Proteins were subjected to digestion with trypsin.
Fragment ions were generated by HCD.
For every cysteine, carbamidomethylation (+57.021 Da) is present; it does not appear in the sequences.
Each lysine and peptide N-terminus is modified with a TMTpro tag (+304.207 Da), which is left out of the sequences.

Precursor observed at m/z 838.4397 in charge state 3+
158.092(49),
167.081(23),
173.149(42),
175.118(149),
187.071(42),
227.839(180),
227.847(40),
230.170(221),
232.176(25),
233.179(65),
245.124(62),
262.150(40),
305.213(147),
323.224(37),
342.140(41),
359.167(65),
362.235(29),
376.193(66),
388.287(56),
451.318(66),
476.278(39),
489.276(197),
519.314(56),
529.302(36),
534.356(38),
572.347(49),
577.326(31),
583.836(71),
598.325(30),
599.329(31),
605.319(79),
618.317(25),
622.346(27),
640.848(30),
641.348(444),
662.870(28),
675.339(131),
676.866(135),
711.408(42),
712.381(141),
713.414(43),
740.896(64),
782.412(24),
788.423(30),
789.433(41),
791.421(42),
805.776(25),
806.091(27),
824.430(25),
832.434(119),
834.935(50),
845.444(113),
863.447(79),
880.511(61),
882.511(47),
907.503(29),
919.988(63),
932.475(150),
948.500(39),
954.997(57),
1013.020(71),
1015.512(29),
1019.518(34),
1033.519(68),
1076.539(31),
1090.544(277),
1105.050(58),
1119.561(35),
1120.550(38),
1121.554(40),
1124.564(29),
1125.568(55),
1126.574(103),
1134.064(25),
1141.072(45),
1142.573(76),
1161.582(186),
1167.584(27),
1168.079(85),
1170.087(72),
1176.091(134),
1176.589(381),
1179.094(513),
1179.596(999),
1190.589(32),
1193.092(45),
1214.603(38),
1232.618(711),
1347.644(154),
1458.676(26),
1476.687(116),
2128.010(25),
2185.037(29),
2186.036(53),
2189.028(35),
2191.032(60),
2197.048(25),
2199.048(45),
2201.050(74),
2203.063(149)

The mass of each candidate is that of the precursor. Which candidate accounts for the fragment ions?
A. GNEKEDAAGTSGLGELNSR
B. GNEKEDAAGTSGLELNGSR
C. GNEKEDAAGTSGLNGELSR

A: GNEKEDAAGTSGLGELNSR.

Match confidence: 99%
Ion assignments:
- y1+, 175.118
- y2+, 262.150
- y3+, 376.193
- y4+, 489.276
- y5+, 618.317
- y6+, 675.339
- y7+, 788.423
- y8+, 845.444
- y9+, 932.475
- y10+, 1033.519
- y11+, 1090.544
- y12+, 1161.582
- y13+, 1232.618
- y14+, 1347.644
- y15+, 1476.687
- y16++, 954.997
- y17++, 1019.518
- y18++, 1076.539
- b1+, 362.235
- b2+, 476.278
- b3+, 605.319
- b4++, 519.314
- b5++, 583.836
- b6++, 641.348
- b7++, 676.866
- b8++, 712.381
- b9++, 740.896
- b10++, 791.421
- b11++, 834.935
- b12++, 863.447
- b13++, 919.988
- b14++, 948.500
- b15++, 1013.020
- b17++, 1126.574
- y1-NH3+, 158.092
- y2-NH3+, 245.124
- y3-NH3+, 359.167
- y10-H2O+, 1015.512
- y13-H2O+, 1214.603
- y15-H2O+, 1458.676
- b10-H2O++, 782.412
- a3+, 577.326
- p-H2O+++, 832.434
- int DA, 187.071
- whole tag, 305.213